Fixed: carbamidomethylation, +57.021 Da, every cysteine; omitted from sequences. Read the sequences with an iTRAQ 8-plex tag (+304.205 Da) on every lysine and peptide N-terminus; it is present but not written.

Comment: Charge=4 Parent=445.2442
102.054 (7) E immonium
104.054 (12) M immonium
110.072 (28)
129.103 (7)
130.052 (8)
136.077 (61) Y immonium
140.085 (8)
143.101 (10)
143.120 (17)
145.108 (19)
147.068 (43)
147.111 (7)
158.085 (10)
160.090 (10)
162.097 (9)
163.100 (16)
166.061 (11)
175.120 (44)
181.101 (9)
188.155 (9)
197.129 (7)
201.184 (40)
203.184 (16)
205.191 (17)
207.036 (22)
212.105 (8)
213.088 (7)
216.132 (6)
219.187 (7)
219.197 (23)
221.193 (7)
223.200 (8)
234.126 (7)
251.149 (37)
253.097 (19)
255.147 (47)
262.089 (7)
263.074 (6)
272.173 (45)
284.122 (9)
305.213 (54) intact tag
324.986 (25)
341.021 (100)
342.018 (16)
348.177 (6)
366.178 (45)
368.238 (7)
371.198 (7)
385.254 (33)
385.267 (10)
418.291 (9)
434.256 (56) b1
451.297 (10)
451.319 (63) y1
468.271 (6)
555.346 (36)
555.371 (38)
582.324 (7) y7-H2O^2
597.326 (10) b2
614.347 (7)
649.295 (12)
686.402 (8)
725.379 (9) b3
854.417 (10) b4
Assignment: EYQELM[+15.9949]NVK
Assignment confidence: 95%
Alternatives: nothing close
Modified residues: oxidation on M6
Monoisotopic mass: 1776.9541 Da
Error: -3.6 ppm
Cleavages seen: 5 of 8
Residues the ladder does not order: L5-V8

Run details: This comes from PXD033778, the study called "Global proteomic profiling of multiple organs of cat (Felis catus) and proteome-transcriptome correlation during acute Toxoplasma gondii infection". The sample originates from Felis catus. The sample: time: 7 days post-infection. Protein digestion was performed with trypsin. Spectra were acquired on TripleTOF 5600.